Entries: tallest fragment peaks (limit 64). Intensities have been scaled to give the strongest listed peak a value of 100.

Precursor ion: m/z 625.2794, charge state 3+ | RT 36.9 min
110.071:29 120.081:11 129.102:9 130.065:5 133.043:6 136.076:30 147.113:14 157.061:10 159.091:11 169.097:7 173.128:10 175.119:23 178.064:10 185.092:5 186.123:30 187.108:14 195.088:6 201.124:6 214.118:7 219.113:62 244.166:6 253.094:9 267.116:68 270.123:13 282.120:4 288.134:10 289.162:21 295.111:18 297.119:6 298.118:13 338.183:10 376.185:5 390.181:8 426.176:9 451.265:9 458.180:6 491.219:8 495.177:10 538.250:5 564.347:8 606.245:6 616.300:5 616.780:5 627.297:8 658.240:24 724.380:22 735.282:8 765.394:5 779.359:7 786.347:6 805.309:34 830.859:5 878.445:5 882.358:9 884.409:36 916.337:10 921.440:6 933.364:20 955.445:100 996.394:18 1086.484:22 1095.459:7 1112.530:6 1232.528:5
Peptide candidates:
1. NVGHSFHVNFEDSDNR - 99%
PTMs: none
Elemental formula: C79H112N26O28
Matched intensity: 24%
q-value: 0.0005
Stretches of unproven order: N1-V2, G3-F6, S13-D14
Annotation: 110.071 = Imm-H, 120.081 = Imm-F, 175.119 = y1, 186.123 = a2, 214.118 = b2, 282.120 = int(GHS), 289.162 = y2, 295.111 = y5-NH3(2+), 390.181 = b7(2+), 491.219 = y4, 606.245 = y5, 735.282 = y6, 779.359 = b7, 830.859 = y14(2+), 882.358 = y7, 996.394 = y8, 1095.459 = y9, 1232.528 = y10

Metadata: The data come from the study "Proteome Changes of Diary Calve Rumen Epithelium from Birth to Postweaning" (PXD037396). The sample was obtained from Bos taurus. Sample details: strain: Holstein; material: rumen epithelium. Enzyme: trypsin. Spectra were acquired by HCD fragmentation; the instrument was Q Exactive HF.